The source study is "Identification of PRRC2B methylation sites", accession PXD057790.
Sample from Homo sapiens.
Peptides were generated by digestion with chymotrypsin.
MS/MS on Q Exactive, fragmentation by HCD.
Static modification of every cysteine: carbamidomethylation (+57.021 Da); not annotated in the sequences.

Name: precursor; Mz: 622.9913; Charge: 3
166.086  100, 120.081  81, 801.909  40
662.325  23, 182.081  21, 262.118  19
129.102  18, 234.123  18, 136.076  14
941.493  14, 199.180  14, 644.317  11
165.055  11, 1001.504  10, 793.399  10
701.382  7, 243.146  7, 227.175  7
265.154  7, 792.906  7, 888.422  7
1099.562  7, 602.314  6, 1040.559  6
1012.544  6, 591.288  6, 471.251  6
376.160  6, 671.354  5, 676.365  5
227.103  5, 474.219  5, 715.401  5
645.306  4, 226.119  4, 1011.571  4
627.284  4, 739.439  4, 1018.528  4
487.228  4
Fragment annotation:
ion	m/z
y1+ +F	166.09
y2+ +V	265.15
b2+ +NF	262.12
b3+ +N	376.16
b5+ +KS	591.29
b6+ +A	662.33
b8+ +PE	888.42
b9+ +L	1001.50
b15++	801.91
b4-NH3+	487.23
b6-H2O+	644.32
b15-H2O++	792.91
b15-NH3++	793.40
a2+	234.12
internal-PE	227.10
internal-NK	243.15
immonium F	120.08
Match: NFNKSAPELKTGISDVF
Est. probability: 0.99
Alternatives: none
Chemical formula: C84H131N21O27; Mass error: -0.1 ppm; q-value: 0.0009; Species: Homo sapiens; Measured neutral mass: 1865.952 Da